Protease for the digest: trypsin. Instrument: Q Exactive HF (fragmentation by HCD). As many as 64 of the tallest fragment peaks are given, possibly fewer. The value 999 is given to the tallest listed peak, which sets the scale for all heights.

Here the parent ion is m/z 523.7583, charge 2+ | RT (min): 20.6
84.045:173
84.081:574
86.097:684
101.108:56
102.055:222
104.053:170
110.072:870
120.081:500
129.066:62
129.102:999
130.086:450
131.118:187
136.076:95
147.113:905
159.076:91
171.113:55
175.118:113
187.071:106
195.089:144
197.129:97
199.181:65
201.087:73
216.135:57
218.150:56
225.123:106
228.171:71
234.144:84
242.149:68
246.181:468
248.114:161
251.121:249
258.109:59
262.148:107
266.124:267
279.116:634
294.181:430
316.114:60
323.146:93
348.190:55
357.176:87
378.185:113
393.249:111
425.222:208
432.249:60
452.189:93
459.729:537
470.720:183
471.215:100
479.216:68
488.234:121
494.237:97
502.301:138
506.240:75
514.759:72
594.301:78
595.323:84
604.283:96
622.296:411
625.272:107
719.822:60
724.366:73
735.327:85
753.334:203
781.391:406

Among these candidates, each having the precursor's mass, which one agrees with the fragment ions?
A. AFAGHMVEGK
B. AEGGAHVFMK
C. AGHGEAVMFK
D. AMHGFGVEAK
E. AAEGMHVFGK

Final answer: C, AGHGEAVMFK.

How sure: firm
Labelled peaks: immonium E-H2O 84.045 | immonium K-NH3 84.081 | immonium K 101.108 | immonium E 102.055 | immonium M 104.053 | immonium H 110.072 | immonium F 120.081 | b2 129.066 | y1-H2O 129.102 | y1-NH3 130.086 | y1 147.113 | int GE-CO 159.076 | int AV 171.113 | int GE 187.071 | int GH 195.089 | int EA 201.087 | b3-H2O 248.114 | int MF-CO 251.121 | int GEA 258.109 | b3 266.124 | int MF 279.116 | y2 294.181 | b4 323.146 | int GEAV 357.176 | int VMF 378.185 | y3 425.222 | b5 452.189 | y8++ 459.729 | y9++ 488.234 | a7 594.301 | y5 595.323 | b7-H2O 604.283 | b7 622.296 | y6 724.366 | b8-H2O 735.327 | b8 753.334 | y7 781.391